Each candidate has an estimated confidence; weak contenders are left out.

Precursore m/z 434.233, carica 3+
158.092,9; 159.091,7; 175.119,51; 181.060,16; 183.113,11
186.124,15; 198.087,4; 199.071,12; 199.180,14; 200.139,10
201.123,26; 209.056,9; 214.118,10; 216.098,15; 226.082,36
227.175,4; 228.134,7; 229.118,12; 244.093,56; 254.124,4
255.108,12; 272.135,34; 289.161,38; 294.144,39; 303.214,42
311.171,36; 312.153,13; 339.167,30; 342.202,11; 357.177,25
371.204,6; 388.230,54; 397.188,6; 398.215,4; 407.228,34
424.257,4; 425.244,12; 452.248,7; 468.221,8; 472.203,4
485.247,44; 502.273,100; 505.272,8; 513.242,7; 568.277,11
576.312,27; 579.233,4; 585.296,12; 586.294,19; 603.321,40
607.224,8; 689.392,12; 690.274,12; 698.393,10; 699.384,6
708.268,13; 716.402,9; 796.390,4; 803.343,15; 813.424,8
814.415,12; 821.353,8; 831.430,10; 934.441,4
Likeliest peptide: ENIIDLTNVNR 0.99
Elemental formula: C54H93N17O20 | Calculated mass: 1299.6783 Da | Bonds covered: 9 of 10 | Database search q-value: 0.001 | Precursor neutral mass: 1299.677 Da
Annotated peaks: 158.092 y(1)-NH3, 175.119 y(1), 186.124 int(NV-CO), 199.180 int(II-CO), 200.139 int(NI-CO), 201.123 int(ID-CO), 214.118 int(NV), 216.098 a(2), 226.082 b(2)-H2O, 227.175 int(II), 228.134 int(NI), 229.118 int(ID), 244.093 b(2), 272.135 y(2)-NH3, 289.161 y(2), 339.167 b(3)-H2O, 342.202 int(IID), 357.177 b(3), 371.204 y(3)-NH3, 388.230 y(3), 452.248 b(4)-H2O, 485.247 y(4)-NH3, 502.273 y(4), 586.294 y(5)-NH3, 603.321 y(5), 698.393 y(6)-H2O, 699.384 y(6)-NH3, 716.402 y(6), 813.424 y(7)-H2O, 831.430 y(7)

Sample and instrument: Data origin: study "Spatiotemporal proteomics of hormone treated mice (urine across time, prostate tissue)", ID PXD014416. The sample analysed here came from Mus musculus. Proteins were cut into peptides with trypsin. Fragmentation by HCD; spectra measured on Q Exactive.